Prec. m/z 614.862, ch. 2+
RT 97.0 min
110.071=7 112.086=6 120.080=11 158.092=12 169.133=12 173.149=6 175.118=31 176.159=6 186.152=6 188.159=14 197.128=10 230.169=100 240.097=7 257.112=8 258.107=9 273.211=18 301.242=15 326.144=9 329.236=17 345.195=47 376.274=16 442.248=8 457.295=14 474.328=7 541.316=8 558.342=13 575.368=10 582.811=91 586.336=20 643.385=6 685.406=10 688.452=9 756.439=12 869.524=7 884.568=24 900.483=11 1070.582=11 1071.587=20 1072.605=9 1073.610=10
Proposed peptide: [TMT6plex]-VQEVALGQR
Match confidence: 99%
Alternatives: -
Matched intensity: 41%
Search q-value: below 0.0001
Measured neutral mass: 1227.709 Da
Stretches of unproven order: G7-Q8
Peak assignments:
112.086  imm. R-NH3
158.092  y1-NH3
175.118  y1
230.169  cleaved tag
301.242  a1
329.236  b1
457.295  b2
558.342  a3
586.336  b3
643.385  y6
685.406  b4
756.439  b5
869.524  b6
900.483  y8

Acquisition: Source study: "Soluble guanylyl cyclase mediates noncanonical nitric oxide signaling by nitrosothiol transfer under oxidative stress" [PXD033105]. Species in the dataset: Mus musculus and Rattus norvegicus. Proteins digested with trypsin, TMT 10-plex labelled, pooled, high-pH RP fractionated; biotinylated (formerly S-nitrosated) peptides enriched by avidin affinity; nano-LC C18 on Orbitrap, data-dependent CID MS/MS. The sample was digested using trypsin. Instrument = Q Exactive HF.